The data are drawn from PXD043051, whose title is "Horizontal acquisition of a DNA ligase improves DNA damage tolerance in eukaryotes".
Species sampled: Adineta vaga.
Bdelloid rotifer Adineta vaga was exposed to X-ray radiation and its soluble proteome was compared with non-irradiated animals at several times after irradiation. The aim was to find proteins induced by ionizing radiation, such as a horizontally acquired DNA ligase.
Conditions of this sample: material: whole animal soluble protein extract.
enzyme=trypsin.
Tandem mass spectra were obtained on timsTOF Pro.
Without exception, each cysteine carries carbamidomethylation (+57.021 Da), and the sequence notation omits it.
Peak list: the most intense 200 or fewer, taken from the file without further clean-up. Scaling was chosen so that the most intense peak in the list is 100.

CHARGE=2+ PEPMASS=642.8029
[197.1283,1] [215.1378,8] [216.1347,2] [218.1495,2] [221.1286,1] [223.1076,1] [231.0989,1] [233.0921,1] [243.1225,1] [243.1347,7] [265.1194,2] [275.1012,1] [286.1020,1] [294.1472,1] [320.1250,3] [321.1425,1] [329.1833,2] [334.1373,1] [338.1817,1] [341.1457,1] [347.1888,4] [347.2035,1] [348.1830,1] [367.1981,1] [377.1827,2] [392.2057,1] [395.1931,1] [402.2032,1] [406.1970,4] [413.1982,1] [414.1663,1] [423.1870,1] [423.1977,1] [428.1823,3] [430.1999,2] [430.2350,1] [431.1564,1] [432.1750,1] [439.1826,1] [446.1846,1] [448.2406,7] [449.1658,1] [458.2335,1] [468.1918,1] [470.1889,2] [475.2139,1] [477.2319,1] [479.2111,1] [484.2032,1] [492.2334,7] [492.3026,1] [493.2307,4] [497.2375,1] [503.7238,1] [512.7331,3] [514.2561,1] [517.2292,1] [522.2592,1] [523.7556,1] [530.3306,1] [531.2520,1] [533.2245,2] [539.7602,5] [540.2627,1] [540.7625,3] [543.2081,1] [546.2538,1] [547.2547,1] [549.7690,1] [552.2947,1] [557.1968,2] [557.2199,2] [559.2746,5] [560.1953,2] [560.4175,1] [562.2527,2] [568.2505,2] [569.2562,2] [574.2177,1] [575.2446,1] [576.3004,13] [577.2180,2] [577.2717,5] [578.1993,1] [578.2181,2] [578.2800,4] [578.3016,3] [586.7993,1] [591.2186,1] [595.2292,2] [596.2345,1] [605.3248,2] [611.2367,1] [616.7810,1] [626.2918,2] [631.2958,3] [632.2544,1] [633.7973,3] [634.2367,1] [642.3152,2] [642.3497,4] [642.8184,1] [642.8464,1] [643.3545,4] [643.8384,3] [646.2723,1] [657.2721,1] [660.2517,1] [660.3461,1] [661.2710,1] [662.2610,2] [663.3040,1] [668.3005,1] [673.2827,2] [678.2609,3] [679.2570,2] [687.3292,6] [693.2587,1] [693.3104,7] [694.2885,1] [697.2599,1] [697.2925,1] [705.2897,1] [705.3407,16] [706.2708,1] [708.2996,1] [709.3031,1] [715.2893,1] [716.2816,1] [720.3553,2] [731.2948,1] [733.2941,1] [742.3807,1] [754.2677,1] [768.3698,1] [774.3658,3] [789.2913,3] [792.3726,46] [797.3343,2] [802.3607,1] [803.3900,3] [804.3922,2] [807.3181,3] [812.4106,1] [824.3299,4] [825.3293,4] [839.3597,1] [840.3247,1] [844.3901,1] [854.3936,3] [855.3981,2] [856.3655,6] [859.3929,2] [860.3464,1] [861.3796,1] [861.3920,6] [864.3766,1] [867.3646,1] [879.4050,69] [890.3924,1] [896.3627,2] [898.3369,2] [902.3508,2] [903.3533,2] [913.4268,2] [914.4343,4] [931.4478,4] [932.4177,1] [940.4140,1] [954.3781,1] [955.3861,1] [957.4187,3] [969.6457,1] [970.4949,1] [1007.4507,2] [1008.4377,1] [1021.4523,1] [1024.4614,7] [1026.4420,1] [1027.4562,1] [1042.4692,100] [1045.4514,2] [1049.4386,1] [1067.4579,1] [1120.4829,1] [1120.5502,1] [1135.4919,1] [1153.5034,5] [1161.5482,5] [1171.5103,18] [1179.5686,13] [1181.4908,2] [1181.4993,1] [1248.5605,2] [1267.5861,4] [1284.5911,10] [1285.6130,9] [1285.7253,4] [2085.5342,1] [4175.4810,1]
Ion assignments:
218.15,y2
347.19,y3
448.24,y4
576.30,y5
705.34,y6
792.37,y7
879.41,y8
1042.47,y9
1171.51,y10
243.13,b2
406.20,b3
493.23,b4
1067.46,b9
329.18,y3-H2O
559.27,y5-NH3
687.33,y6-H2O
774.37,y7-H2O
861.39,y8-H2O
1024.46,y9-H2O
512.73,y9-H2O++
1153.50,y10-H2O
475.21,b4-H2O
562.25,b5-H2O
1049.44,b9-H2O
1120.48,b10-H2O
215.14,a2
633.80,precursor-H2O++
1284.59,precursor
231.10,int TE
432.18,int SSEQ
446.18,int SEQT
Likeliest peptide: LEYSSEQTEAK, probability 0.99
Mods: none; Chemical formula: C54H85N13O23; Explained intensity: 55%; Observed mass: 1283.591 Da; Stretches of unproven order: A10-K11
Probably co-isolated: EISTYDTENSK [z=2] - y4 477.23, y5 578.28, b6 709.30, y7 856.37, y8 957.42